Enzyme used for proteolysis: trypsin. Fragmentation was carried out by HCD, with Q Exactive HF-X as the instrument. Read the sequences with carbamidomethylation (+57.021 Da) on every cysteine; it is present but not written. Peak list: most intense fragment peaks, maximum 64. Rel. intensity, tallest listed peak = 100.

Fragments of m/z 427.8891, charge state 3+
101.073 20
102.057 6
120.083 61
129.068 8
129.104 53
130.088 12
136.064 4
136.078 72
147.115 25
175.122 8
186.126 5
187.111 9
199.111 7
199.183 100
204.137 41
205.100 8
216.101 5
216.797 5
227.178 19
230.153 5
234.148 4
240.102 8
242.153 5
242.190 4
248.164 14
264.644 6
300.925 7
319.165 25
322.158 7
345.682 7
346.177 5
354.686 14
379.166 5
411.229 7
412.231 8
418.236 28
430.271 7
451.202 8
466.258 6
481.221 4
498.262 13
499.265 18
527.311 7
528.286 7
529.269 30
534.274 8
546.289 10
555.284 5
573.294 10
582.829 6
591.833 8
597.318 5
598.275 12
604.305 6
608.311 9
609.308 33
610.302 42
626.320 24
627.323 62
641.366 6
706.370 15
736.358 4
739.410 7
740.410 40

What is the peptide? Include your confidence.
LKEDSYQVDGK
Confidence: 0.99

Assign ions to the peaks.
136.078: Y immonium, 129.104: y(1)-H2O, 204.137: y(2), 529.269: y(5)-NH3, 418.236: y(4), 319.165: y(3), 147.115: y(1), 101.073: Q immonium, 130.088: y(1)-NH3, 573.294: b(5), 187.111: y(2)-NH3, 528.286: y(5)-H2O, 102.057: E immonium, 264.644: y(5)-H2O^2, 379.166: int. SYQ, 346.177: y(6)-H2O^2, 186.126: y(2)-H2O, 555.284: b(5)-H2O, 736.358: b(6), 242.190: b(2)
Probably co-isolated: IIQSYTK/2 at m/z 426.75, with 227.178: b(2), 248.164: y(2), 411.229: y(3), 498.262: y(4), 626.320: y(5), 739.410: y(6)